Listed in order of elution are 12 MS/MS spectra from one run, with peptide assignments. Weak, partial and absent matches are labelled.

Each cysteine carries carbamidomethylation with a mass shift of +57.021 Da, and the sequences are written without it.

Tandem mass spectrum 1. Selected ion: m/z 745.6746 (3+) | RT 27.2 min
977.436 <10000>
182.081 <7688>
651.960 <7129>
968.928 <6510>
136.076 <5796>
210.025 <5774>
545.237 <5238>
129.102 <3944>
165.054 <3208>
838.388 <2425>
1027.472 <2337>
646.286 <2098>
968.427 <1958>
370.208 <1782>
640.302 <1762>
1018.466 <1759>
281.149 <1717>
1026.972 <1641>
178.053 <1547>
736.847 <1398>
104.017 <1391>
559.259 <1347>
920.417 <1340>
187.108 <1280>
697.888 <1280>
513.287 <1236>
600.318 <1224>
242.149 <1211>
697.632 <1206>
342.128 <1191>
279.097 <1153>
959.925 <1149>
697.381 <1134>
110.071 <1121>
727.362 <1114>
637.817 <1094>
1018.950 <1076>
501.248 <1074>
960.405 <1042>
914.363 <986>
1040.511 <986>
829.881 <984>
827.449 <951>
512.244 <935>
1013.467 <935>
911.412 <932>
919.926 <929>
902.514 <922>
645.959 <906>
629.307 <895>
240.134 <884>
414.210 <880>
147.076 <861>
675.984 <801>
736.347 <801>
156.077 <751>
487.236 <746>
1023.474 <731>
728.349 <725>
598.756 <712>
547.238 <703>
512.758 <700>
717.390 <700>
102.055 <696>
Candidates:
1. QREPESKNAPHSQGEYDVY picked at isotope +1: 0.90
Share of listed intensity explained: 49% | Protein: Serine/threonine-protein phosphatase 2A 55 kDa regulatory subunit B gamma isoform (PPP2R2C, Q9Y2T4) | Species: Homo sapiens
Peak labels:
102.055  imm(E)
110.071  imm(H)
136.076  imm(Y)
182.081  y1
279.097  int. YD
281.149  y2
414.210  b3
512.244  b9-17^2+
629.307  b11-17^2+
637.817  b11^2+
640.302  b5
736.347  b13-18^2+
736.847  b13-17^2+
829.881  b15-17^2+
838.388  b15^2+
911.412  b16-17^2+
919.926  b16^2+
960.405  y8
968.427  b17-18^2+
968.928  b17-17^2+
977.436  b17^2+
1018.466  b18-17^2+
1023.474  b9-17
1026.972  b18^2+
1027.472  b18^2+ iso1
1040.511  b9

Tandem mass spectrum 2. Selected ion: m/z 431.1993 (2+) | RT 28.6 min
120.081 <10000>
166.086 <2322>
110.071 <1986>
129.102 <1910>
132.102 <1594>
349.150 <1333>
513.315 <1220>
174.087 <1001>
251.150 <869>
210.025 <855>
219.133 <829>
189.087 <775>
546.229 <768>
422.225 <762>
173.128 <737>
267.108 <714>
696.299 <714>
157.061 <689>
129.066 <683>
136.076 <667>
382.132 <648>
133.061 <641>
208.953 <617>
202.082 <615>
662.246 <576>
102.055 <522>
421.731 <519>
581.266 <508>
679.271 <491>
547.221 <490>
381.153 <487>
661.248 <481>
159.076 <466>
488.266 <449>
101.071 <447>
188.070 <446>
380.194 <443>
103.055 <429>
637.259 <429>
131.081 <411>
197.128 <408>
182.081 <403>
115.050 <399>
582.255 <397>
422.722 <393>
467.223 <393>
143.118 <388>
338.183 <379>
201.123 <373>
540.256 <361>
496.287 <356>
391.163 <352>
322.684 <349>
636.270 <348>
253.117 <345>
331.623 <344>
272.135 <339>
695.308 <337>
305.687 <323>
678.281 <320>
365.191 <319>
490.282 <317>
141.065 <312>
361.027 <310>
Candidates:
1. NSIHENF picked at isotope +1: 0.50
2. anything else: 0.50
Peak labels:
102.055  imm(E)
110.071  imm(H)
120.081  imm(F)
166.086  y1
174.087  a2
202.082  b2
338.183  int. SIH
380.194  int. IHE
381.153  int. HEN
391.163  y3-18
467.223  int. SIHE
546.229  y4
581.266  b5
678.281  b6-17
695.308  b6

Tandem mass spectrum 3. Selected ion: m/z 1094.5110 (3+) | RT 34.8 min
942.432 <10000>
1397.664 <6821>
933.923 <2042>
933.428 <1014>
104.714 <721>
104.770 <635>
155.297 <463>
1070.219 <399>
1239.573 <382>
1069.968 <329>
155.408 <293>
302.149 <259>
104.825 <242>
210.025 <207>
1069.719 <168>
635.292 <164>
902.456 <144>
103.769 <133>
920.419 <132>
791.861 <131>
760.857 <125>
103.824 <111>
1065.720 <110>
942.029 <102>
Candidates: unknown

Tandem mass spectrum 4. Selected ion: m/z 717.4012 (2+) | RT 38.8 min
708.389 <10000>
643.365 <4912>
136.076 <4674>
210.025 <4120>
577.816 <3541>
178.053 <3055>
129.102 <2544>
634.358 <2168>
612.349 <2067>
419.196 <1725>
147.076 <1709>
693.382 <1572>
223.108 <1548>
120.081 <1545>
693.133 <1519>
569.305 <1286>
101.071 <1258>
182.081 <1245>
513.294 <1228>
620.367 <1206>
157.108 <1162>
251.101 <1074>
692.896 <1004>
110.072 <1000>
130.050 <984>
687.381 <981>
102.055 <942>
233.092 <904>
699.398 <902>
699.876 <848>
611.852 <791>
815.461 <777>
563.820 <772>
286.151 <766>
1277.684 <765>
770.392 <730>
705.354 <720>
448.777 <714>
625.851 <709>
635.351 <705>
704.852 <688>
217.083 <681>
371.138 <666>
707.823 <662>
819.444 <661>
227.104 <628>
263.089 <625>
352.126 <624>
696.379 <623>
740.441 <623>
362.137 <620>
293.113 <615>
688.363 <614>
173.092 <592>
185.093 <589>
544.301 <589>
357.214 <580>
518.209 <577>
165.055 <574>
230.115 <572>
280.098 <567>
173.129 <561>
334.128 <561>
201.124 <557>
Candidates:
1. REQVVKREELF picked at isotope +1: 0.99
Share of listed intensity explained: 32% | Protein: Aldo-keto reductase family 1 member B1 (AKR1B1, P15121) | Species: Homo sapiens
Peak labels:
101.071  imm(Q)
102.055  imm(E)
120.081  imm(F)
286.151  b2
448.777  b7^2+
513.294  b8^2+
569.305  b9-17^2+
577.816  b9^2+
612.349  b5
625.851  b10-17^2+
634.358  b10^2+
708.389  precursor-17^2+
740.441  b6

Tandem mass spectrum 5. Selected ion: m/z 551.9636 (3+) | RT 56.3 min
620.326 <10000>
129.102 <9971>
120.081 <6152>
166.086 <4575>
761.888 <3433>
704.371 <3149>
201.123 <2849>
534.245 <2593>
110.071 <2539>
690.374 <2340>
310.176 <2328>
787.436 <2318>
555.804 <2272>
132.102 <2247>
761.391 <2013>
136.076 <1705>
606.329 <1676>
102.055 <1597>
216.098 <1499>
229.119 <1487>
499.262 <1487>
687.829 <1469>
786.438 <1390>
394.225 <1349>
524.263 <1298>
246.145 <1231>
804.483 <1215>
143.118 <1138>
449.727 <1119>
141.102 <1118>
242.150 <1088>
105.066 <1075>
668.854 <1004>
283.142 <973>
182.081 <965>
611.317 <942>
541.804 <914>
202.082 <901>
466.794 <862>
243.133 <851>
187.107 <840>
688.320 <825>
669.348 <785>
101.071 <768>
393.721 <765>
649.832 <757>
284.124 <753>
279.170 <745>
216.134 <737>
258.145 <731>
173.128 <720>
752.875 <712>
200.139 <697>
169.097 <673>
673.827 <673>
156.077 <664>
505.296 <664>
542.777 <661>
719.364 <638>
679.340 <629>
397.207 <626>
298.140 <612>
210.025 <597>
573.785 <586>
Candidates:
1. EQRRAAGEVLEPANL picked at isotope +1: 0.99
Share of listed intensity explained: 34% | Protein: V-type proton ATPase subunit D (ATP6V1D, Q9Y5K8) | Species: Homo sapiens
Peak labels:
101.071  imm(Q)
102.055  a1
132.102  y1
229.119  y2-17
246.145  y2
283.142  int. PAN
298.140  int. EPA
397.207  y4-17
449.727  b8^2+
499.262  b9^2+
555.804  b10^2+
611.317  b11-18^2+
620.326  b11^2+
668.854  b12^2+
704.371  b13^2+
752.875  b14-17^2+
761.391  b14^2+
761.888  b14^2+ iso1

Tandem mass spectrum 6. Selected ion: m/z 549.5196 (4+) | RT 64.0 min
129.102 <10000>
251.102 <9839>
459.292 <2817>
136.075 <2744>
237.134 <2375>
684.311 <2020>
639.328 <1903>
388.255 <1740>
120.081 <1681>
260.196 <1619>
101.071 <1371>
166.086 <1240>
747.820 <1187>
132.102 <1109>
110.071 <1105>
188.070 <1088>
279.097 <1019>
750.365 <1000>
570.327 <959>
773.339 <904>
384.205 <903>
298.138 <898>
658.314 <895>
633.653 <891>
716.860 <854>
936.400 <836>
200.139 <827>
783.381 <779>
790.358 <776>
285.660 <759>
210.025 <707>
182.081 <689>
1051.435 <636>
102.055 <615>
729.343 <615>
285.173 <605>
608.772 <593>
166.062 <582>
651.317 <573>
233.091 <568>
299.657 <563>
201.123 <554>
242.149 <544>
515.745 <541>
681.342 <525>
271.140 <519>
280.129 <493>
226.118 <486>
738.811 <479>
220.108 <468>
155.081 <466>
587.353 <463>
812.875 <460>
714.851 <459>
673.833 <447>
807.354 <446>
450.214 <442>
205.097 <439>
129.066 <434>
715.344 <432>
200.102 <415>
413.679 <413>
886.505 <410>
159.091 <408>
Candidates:
1. DYSGRDLEDKEGEIQAGAKL picked at isotope +1: 0.99
Share of listed intensity explained: 42% | Protein: Cytoplasmic dynein 1 intermediate chain 2 (DYNC1I2, Q13409) | Species: Homo sapiens
Peak labels:
101.071  imm(Q)
102.055  imm(E)
132.102  y1
136.075  imm(Y)
200.102  int. AGA
251.102  a2
260.196  y2
279.097  b2
388.255  y4
459.292  y5
570.327  y6-17
587.353  y6
639.328  y18^3+
738.811  b13-18^2+
747.820  b13^2+
807.354  b7
886.505  y9
936.400  b8
1051.435  b9

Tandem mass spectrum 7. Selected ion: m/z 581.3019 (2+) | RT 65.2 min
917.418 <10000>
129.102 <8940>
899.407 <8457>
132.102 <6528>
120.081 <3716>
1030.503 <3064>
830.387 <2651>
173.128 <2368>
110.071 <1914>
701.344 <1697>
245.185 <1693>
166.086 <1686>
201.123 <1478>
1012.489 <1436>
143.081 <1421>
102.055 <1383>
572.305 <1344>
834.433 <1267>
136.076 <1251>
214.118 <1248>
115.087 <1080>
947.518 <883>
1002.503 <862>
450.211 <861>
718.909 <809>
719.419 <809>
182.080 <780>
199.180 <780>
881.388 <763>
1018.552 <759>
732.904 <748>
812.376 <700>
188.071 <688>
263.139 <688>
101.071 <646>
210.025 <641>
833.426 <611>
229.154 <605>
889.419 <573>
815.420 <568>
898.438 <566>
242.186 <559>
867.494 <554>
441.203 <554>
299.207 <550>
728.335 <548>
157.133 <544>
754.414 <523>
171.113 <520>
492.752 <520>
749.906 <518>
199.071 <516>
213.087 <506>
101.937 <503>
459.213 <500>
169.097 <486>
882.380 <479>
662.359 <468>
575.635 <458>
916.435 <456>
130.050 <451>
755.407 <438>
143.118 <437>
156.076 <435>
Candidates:
1. KGLGTDEESIL: 0.90
2. KGLGTDEDTII: 0.05
The evidence is split between these peptides.
Share of listed intensity explained: 53% | Protein: Annexin A5 (ANXA5, P08758) | Species: Homo sapiens
Peak labels (first sequence):
102.055  imm(E)
132.102  y1
143.118  int. GL-28
169.097  b2-17
171.113  int. GL
173.128  int. SI-28
201.123  int. SI
245.185  y2
299.207  b3
450.211  b9-18^2+
459.213  b9^2+
572.305  b6
701.344  b7
812.376  b8-18
830.387  b8
889.419  a9
899.407  b9-18
917.418  b9
1002.503  a10
1012.489  b10-18
1030.503  b10

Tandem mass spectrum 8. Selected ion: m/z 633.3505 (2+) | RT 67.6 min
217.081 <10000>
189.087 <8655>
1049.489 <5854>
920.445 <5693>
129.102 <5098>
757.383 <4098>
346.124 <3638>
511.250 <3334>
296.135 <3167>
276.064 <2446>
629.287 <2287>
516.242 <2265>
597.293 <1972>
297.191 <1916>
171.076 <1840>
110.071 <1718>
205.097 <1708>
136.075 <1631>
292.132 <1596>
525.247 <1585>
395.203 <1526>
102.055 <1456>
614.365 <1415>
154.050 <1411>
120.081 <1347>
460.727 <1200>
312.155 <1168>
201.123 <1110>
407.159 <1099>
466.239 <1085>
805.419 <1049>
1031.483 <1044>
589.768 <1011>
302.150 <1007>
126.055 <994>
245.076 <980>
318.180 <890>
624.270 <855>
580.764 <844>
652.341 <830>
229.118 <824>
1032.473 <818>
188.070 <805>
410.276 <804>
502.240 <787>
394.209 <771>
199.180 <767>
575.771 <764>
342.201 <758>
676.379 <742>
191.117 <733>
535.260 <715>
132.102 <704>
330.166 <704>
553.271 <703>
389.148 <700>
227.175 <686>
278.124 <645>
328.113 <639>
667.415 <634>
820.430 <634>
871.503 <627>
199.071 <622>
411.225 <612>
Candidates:
1. SAHVASVPAKLW: 0.90
Share of listed intensity explained: 14% | Protein: Lethal(2) giant larvae protein homolog 1 (LLGL1, Q15334) | Species: Homo sapiens
Peak labels:
110.071  imm(H)
205.097  y1
278.124  b3-18
296.135  b3
318.180  y2
395.203  b4
466.239  b5
535.260  b6-18
553.271  b6
614.365  y5
652.341  b7
820.430  b9
871.503  y8

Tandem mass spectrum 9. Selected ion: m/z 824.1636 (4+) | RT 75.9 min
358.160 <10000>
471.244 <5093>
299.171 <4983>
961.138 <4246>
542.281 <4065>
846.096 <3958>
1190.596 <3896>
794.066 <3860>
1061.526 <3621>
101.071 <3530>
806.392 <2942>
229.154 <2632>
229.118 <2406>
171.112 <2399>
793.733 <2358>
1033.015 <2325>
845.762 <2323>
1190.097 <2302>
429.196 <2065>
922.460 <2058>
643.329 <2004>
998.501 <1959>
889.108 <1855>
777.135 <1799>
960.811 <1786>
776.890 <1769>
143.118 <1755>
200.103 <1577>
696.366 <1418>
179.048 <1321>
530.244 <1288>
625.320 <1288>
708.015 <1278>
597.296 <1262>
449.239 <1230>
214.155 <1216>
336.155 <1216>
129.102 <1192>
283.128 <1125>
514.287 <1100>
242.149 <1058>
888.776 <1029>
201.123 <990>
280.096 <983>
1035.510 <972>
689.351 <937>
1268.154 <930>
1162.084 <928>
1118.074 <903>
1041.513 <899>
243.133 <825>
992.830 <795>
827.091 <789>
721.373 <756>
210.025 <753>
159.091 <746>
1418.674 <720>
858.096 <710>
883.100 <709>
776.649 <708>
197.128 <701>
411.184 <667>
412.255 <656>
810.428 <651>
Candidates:
1. VAQLDTEGVGSLGPGYEGRHIAMEKVASRTY picked at isotope +2: 0.90
Share of listed intensity explained: 42% | Protein: Immunoglobulin superfamily member 8 (IGSF8, Q969P0) | Species: Homo sapiens
Peak labels:
101.071  imm(Q)
143.118  a2
171.112  b2
283.128  y2
299.171  b3
412.255  b4
597.296  y5
696.366  y6
708.015  y19^3+
793.733  y22^3+
794.066  y22^3+ iso1
845.762  y24^3+
846.096  y24^3+ iso1
888.776  y25^3+
889.108  y25^3+ iso1
922.460  y26^3+
998.501  y28^3+
1033.015  y18^2+
1061.526  y19^2+
1118.074  y20^2+
1190.097  y22^2+
1190.596  y22^2+ iso1

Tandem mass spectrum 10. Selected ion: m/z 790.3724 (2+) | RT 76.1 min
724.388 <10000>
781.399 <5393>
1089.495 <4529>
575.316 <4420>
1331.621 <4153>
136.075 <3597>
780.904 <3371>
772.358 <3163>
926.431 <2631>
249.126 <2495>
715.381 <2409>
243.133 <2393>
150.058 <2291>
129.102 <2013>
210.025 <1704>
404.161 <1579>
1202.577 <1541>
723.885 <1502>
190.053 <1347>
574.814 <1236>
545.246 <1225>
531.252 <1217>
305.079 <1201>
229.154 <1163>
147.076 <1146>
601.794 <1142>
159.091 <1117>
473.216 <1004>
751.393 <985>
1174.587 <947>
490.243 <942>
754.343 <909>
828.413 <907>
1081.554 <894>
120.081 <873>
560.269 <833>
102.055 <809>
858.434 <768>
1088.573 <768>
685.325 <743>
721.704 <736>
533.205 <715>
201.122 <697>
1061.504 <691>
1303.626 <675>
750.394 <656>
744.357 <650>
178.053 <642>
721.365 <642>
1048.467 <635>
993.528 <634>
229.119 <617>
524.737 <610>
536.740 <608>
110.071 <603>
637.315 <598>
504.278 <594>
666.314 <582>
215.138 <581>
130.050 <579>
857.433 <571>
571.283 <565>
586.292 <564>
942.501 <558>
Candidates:
1. RGVEENSPGYLEVM: 0.99
Share of listed intensity explained: 36% | Protein: Uncharacterized aarF domain-containing protein kinase 5 (ADCK5, Q3MIX3) | Species: Homo sapiens
Peak labels:
102.055  imm(E)
136.075  imm(Y)
150.058  y1
249.126  y2
536.740  b10-17^2+
545.246  b10^2+
560.269  int. PGYLE
571.283  b5
601.794  b11^2+
666.314  b12^2+
685.325  b6
744.357  a7
754.343  b7-18
772.358  b7
926.431  b9
1061.504  a10
1089.495  b10
1174.587  a11
1202.577  b11
1303.626  a12
1331.621  b12

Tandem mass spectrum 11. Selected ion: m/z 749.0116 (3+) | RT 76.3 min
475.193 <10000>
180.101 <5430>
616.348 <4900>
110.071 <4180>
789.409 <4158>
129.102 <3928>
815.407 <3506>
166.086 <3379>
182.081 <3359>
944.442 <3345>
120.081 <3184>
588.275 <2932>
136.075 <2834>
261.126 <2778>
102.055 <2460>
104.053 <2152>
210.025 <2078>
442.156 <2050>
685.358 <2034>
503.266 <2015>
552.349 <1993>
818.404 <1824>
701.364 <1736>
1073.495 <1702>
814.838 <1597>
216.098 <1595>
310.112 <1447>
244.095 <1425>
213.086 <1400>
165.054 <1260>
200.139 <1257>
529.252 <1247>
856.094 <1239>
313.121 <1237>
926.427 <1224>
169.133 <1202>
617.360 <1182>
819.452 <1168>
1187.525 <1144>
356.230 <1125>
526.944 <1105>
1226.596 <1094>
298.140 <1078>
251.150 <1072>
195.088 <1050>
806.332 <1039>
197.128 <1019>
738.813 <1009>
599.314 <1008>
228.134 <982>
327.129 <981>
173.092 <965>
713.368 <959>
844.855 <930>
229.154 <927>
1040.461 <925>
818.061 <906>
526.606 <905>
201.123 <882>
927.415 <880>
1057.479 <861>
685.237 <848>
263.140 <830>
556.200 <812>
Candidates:
1. LM[Oxidation]KNLPDNDNEENLIHGDF picked at isotope +1: 0.99
Share of listed intensity explained: 61% | Protein: Acyl-CoA dehydrogenase family member 11 (ACAD11, Q709F0) | Species: Homo sapiens
Peak labels:
102.055  imm(E)
104.053  imm(M)
110.071  imm(H)
120.081  imm(F)
166.086  y1
195.088  int. HG
197.128  b2-64
200.139  int. NL-28
213.086  int. PD
228.134  int. NL
251.150  int. IH
261.126  b2
310.112  int. HGD
327.129  int. PDN
356.230  int. KNL
442.156  int. PDND
475.193  y4
503.266  b4
529.252  b9^2+
552.349  b5-64
556.200  int. PDNDN
588.275  y5
599.314  b5-17
616.348  b5
685.237  int. PDNDNE
701.364  y6
806.332  y14-17^2+
814.838  y14^2+
815.407  y7
926.427  y8-18
927.415  y8-17
944.442  y8
1040.461  b9-17
1057.479  b9
1073.495  y9
1187.525  y10

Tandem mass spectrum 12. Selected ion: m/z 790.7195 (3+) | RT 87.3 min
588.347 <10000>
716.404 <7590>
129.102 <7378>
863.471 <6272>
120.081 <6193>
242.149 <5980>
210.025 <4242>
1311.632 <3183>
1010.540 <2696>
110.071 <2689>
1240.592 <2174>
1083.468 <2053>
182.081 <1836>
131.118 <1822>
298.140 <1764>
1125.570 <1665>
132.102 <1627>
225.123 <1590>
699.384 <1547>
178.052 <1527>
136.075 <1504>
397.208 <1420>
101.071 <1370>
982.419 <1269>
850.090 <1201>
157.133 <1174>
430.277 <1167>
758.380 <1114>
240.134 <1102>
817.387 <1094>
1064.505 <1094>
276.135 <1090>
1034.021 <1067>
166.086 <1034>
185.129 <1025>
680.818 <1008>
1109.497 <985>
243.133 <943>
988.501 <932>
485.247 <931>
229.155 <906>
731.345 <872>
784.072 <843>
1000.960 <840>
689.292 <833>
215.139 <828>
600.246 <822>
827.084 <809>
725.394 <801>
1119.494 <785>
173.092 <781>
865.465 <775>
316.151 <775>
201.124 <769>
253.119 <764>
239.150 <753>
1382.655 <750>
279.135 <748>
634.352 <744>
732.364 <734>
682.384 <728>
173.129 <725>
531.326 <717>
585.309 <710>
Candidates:
1. LQKPSQGM[Oxidation]TAADDFFQGTRAAL picked at isotope +1: 0.95
Share of listed intensity explained: 52% | Protein: Dihydropyrimidinase-related protein 1 (CRMP1, Q14194) | Species: Homo sapiens
Peak labels:
101.071  imm(Q)
120.081  imm(F)
132.102  y1
173.092  int. TA
185.129  y2-18
225.123  b2-17
242.149  b2
276.135  int. FQ
430.277  y4
485.247  b9-18^2+
531.326  y5
588.347  y6
682.384  b6
699.384  y7-17
716.404  y7
863.471  y8
1010.540  y9
1064.505  y20^2+
1125.570  y10
1240.592  y11
1311.632  y12
1382.655  y13

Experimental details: Species of origin: Homo sapiens. Recorded for this sample: material: prefrontal cortex, sarkosyl-insoluble filament extract; clinical group: FTLD-TDP type C; extract: sarkosyl-insoluble, chymotrypsin digest; fraction: 1. Proteins were digested with chymotrypsin. Run on Q Exactive Plus, fragmented with HCD.